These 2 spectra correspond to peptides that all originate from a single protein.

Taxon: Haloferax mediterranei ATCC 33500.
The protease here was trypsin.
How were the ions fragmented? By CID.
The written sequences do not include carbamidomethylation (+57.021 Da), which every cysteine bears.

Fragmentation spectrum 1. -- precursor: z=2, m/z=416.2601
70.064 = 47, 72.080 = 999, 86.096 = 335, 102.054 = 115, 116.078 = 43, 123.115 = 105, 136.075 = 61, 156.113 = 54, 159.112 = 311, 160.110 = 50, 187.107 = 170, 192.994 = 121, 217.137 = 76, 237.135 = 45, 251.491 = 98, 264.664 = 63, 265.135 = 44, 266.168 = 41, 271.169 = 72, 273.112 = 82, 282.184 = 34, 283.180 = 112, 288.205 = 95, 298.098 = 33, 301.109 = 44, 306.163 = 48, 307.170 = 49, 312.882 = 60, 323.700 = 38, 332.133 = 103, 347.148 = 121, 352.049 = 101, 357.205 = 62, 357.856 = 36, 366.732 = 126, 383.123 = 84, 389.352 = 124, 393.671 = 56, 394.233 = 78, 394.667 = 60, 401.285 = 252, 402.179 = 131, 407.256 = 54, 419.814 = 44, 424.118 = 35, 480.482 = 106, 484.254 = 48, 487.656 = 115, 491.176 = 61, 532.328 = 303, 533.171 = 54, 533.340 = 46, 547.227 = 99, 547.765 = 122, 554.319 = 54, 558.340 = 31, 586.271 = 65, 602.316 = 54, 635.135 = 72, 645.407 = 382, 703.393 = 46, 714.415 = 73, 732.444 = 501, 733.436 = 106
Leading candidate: VSLMLLR (99%)
Identified fragments: 72.080 imm. V; 86.096 imm. L/I; 159.112 a2; 187.107 b2; 282.184 b3-H2O; 288.205 y2; 366.732 y6²⁺; 401.285 y3; 407.256 p-H2O²⁺; 532.328 y4; 645.407 y5; 732.444 y6

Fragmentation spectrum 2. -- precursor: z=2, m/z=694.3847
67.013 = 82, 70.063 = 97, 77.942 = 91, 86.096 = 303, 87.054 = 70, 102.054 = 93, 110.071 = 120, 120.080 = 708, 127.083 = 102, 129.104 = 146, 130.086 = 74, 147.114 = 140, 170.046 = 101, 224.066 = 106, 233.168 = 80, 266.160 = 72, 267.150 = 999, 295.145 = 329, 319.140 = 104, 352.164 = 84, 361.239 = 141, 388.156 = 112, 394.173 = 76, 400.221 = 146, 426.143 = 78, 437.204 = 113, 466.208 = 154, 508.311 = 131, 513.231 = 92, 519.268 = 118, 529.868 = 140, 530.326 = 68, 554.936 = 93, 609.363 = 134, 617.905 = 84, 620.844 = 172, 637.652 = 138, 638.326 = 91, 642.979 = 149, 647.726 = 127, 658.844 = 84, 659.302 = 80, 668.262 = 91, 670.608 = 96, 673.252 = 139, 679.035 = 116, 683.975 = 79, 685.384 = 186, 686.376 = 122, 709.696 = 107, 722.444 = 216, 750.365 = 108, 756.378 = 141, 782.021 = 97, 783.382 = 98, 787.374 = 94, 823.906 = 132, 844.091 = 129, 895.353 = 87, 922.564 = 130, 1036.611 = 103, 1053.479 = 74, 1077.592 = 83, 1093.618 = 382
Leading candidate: FFGNSILTFLTK (99%)
Identified fragments: 86.096 imm. L/I; 87.054 imm. N; 120.080 imm. F; 129.104 y1-H2O; 130.086 y1-NH3; 147.114 y1; 267.150 a2; 295.145 b2; 319.140 internal FGN; 352.164 b3; 361.239 y3; 466.208 b4; 508.311 y4; 609.363 y5; 620.844 y11²⁺; 685.384 p-H2O²⁺; 722.444 y6; 922.564 y8; 1036.611 y9; 1093.618 y10

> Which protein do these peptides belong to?
Dolichyl-phosphate beta-D-mannosyltransferase (wcaA, I3R6H5).

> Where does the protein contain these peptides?
FFGNSILTFLTK (170-181), VSLMLLR (258-264).

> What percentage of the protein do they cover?
Coverage: 19 of 352 residues, 5%.